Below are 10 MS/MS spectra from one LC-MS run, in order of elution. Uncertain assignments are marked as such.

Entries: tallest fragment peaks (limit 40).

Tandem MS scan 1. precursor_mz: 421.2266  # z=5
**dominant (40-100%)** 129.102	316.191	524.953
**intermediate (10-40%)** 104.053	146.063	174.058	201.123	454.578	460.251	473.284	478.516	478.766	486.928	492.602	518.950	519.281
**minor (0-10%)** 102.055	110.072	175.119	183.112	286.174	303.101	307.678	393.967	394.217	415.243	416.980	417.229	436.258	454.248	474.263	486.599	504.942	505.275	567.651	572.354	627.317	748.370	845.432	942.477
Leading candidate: QC[Carbamidomethyl]RDLLRATVFPETVPSL - 0.60; alternatively KEVMDLEERTKNGVIRGQ - 0.10; alternatively something unlisted - 0.30
Different peptides fit this precursor.
Precursor neutral mass: 2101.097 Da
Annotated peaks for the leading candidate: 316.191 is y3; 942.477 is b7; 454.248 is b11+++; 486.599 is b12+++; 201.123 is y2-H2O; 102.055 is immonium E; 454.578 is b11+++ isotope

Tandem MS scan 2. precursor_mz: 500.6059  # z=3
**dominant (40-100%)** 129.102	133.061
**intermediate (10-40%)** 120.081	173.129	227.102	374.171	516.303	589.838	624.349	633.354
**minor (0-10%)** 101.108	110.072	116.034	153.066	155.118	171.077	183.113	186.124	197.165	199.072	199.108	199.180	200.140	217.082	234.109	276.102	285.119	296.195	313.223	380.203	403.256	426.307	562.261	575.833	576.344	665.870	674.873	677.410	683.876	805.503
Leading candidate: no reliable match
Precursor neutral mass: 1498.796 Da

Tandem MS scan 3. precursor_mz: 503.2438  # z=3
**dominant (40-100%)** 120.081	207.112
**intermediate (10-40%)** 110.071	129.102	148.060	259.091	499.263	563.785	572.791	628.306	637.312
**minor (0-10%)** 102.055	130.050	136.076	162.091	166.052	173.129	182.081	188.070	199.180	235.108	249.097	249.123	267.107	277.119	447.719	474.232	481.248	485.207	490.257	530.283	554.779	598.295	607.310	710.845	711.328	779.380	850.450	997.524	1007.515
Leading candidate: none found
Precursor neutral mass: 1506.710 Da

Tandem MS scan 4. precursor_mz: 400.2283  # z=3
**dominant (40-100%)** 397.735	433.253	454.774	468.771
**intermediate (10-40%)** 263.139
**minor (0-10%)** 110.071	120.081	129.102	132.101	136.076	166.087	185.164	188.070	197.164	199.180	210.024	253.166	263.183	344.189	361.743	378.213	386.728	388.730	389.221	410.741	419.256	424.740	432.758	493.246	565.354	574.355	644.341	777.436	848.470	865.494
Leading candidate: LRVRGPDAAPF - 0.95
Chemical formula: C54H87N17O14
Precursor error: +1.0 ppm
Precursor neutral mass: 1197.663 Da
Stretches of unproven order: L1-R4, G5-D7
Annotated peaks: 166.087 is y1; 263.139 is y2; 263.183 is b4++; 397.735 is b7++; 865.494 is b8; 433.253 is b8++; 468.771 is b9++; 253.166 is b2-NH3; 565.354 is b5-NH3; 777.436 is b7-NH3; 388.730 is b7-H2O++; 389.221 is b7-NH3++; 848.470 is b8-NH3; 424.740 is b8-NH3++; 120.081 is immonium F

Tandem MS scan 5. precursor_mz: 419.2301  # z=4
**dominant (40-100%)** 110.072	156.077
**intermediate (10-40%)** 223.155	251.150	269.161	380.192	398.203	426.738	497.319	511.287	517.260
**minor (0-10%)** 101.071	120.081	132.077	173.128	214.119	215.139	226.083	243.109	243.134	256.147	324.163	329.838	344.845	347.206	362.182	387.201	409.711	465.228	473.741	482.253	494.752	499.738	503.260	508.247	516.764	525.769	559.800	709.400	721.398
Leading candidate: not identified
Precursor neutral mass: 1672.891 Da

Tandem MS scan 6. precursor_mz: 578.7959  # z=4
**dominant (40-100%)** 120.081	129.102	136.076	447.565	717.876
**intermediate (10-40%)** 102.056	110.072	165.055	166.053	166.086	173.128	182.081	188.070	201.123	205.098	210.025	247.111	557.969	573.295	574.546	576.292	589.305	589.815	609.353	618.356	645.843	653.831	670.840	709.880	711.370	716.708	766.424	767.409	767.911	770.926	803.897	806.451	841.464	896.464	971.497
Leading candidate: none found
Precursor neutral mass: 2311.154 Da

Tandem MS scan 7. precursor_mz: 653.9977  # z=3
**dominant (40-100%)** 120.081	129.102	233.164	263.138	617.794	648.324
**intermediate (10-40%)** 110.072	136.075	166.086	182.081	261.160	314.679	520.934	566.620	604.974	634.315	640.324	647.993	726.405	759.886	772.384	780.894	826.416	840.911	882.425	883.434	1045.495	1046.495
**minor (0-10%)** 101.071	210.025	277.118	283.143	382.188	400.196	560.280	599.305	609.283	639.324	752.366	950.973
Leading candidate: not identified
Precursor neutral mass: 1958.971 Da

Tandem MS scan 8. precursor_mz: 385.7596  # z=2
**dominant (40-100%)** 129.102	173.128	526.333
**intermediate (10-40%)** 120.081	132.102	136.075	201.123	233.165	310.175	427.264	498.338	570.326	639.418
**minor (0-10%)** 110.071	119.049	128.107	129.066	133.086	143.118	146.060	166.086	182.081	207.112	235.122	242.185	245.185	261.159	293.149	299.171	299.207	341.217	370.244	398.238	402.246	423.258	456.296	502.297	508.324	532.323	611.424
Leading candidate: KGLGAVIL - 0.60; alternatively KLGQVLI - 0.15; alternatively something unlisted - 0.25
Different peptides fit this precursor.
Precursor neutral mass: 769.505 Da
Annotated peaks for the leading candidate: 132.102 is y1; 245.185 is y2; 299.207 is b3; 427.264 is b5; 526.333 is b6; 639.418 is b7; 508.324 is b6-H2O; 498.338 is a6; 611.424 is a7; 299.171 is GLGA internal; 341.217 is LGAV internal

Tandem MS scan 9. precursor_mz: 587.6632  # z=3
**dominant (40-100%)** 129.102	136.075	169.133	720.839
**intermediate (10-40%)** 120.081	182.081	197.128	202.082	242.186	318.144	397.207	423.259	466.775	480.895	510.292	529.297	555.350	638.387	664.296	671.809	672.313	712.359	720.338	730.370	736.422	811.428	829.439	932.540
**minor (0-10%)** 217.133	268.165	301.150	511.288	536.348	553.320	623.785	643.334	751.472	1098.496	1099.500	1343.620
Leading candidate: IQSGSKEVPGELIKYL - 0.90; alternatively SNVKDVSVPVAEIKIY - 0.05
Different peptides fit this precursor.
Chemical formula: C80H133N19O25
Precursor error: -2.4 ppm
Precursor neutral mass: 1759.968 Da
Stretches of unproven order: I1-E7, P9-L12, K14-L16
Annotated peaks for the leading candidate: 423.259 is y3; 536.348 is y4; 932.540 is y8; 466.775 is y8++; 730.370 is b7; 829.439 is b8; 712.359 is b7-H2O; 811.428 is b8-H2O; 397.207 is PGEL internal; 510.292 is PGELI internal; 638.387 is PGELIK internal; 136.075 is immonium Y

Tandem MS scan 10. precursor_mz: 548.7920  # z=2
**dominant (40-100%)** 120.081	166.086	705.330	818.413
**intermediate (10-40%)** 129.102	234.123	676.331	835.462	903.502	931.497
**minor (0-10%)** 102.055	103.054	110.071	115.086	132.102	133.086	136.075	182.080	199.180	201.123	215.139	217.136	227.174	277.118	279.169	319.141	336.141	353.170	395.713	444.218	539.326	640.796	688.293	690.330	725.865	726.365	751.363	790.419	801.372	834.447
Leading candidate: NFTRADLIF - 0.90
Chemical formula: C51H77N13O14
Precursor error: -1.7 ppm
Precursor neutral mass: 1095.569 Da
Stretches of unproven order: N1-F2, T3-D6
Annotated peaks: 166.086 is y1; 279.169 is y2; 835.462 is y7; 705.330 is b6; 353.170 is b6++; 818.413 is b7; 931.497 is b8; 234.123 is a2; 790.419 is a7; 903.502 is a8; 199.180 is LI-CO internal; 227.174 is LI internal; 444.218 is TRAD internal; 120.081 is immonium F

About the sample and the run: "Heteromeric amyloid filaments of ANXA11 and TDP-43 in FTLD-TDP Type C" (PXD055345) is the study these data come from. Species of origin: Homo sapiens. Sarkosyl-insoluble filaments were extracted from cortex of individuals with FTLD-TDP Type C and analysed by chymotryptic peptide mass spectrometry. The aim was to identify the proteins that make up the filaments, including ANXA11 together with TDP-43. Runs are STAGE-tip peptide fractions from two individuals. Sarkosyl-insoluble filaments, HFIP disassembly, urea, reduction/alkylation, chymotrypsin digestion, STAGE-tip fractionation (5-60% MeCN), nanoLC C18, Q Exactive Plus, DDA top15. Sample conditions: material: prefrontal cortex, sarkosyl-insoluble filament extract; clinical group: FTLD-TDP type C; extract: sarkosyl-insoluble, chymotrypsin digest; fraction: 4. enzyme=chymotrypsin. Mass spectrometer Q Exactive Plus, fragmentation HCD.